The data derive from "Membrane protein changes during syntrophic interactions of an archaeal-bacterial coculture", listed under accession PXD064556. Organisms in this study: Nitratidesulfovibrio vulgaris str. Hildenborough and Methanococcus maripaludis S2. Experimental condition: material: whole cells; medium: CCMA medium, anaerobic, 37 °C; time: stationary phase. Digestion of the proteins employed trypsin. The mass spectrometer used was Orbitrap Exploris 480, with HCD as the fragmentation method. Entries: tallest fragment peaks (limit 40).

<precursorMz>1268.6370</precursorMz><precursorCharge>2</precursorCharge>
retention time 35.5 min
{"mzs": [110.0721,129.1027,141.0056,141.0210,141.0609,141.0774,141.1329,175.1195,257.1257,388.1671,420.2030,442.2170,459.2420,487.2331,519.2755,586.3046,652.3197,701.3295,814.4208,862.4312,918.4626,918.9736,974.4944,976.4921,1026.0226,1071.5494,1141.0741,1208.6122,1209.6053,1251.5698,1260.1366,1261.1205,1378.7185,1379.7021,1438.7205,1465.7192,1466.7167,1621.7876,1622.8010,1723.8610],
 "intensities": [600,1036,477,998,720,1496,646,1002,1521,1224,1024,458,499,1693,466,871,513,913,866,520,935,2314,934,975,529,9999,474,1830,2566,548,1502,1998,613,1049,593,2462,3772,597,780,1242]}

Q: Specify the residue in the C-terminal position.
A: R (arginine).

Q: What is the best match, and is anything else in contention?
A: AGQMVVDITGGEGIHPPNLMVGGMR
Assignment confidence: 99%

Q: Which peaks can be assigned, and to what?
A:
mz,ion
175.1195,y1
420.2030,y4
519.2755,y5
974.4944,y9
1071.5494,y10
1208.6122,y11
1378.7185,y13
1621.7876,y16
918.4626,y18++
257.1257,b3
388.1671,b4
487.2331,b5
586.3046,b6
701.3295,b7
814.4208,b8
1465.7192,b15
459.2420,a5
1260.1366,p-NH3++
110.0721,immonium H
1209.6053,y11 iso1
1466.7167,b15 iso1
1622.8010,y16 iso1

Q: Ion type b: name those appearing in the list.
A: b3, b4, b5, b6, b7, b8 and b15.

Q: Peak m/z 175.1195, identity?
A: The signal at m/z 175.1195 is annotated y1: the last residue (R), charge 1+.

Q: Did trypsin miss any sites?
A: None.

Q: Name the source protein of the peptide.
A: Coenzyme F420 hydrogenase subunit alpha (fruA, Q6LXG9, Methanococcus maripaludis), residues 140 to 164.